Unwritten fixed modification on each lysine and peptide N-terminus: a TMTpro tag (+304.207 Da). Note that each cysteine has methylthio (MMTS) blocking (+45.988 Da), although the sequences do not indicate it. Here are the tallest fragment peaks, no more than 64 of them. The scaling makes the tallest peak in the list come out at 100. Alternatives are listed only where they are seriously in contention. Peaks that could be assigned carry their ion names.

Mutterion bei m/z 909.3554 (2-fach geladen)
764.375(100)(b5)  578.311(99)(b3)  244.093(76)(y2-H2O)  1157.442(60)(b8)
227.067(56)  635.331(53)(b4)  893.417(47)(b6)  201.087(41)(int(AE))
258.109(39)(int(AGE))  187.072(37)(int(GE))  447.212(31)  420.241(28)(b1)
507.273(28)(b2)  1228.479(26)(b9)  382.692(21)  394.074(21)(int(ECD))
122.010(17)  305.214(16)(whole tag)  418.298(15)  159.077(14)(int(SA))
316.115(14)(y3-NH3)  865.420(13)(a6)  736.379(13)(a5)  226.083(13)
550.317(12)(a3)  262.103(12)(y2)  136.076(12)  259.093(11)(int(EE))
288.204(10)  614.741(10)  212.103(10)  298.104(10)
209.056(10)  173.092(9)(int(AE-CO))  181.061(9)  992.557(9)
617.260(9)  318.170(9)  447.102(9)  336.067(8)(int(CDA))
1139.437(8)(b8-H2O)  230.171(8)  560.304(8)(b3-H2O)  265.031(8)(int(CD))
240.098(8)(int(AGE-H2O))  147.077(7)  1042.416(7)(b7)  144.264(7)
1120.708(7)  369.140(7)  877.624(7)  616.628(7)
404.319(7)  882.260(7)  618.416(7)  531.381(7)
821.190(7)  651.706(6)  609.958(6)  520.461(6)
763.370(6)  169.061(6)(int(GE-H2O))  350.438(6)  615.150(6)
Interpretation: DSAGEECDAAEGAEN (99%)
Elemental formula: C63[13C]7H109N17[15N]2O33S2
Calculated monoisotopic mass: 1816.7052 Da
Precursor error: -4.9 ppm
Bonds covered: 10 of 14
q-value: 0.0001
Source protein: 14-3-3 protein theta (YWHAQ, P27348)
Protein positions: 231-245
Organism: Homo sapiens
Neutral mass: 1816.696 Da
Specificity: one end was not made by the enzyme

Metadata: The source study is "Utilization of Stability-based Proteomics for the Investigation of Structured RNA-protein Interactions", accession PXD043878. The sample material stems from Homo sapiens. Sample details: strain: LNCaP; material: nuclear lysate. Peptides were generated by digestion with trypsin. Fragment spectra were generated by HCD and measured on Orbitrap Exploris 480.